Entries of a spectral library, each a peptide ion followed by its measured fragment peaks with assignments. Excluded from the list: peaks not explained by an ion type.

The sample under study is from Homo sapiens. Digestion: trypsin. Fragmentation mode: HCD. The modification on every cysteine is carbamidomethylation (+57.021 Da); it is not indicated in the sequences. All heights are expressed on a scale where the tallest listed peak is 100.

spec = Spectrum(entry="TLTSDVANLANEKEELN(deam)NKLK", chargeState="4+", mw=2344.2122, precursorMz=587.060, mz=np.array([129.102, 147.113, 187.144, 197.129, 215.139, 260.196, 286.102, 304.114, 502.333, 599.300, 617.366, 680.356, 715.878, 730.446, 772.415, 784.379, 829.442, 864.956, 972.000, 972.503, 988.532]), intensity=np.array([19, 5, 100, 7, 50, 5, 13, 17, 18, 7, 22, 19, 27, 6, 11, 9, 26, 22, 10, 15, 8]), annotation=["y1-H2O", "y1", "a2", "b2-H2O", "b2", "y2", "internal TSD-H2O", "internal TSD", "y4", "b6-H2O", "y5", "y11^2", "y12^2", "y6", "y13^2", "b8-H2O", "y14^2", "y15^2", "y17^2", "y17^2+i", "y8"])
ID confidence: good
Other contenders: TLTSDVANLANEKEELNN(deam)KLK [speculative]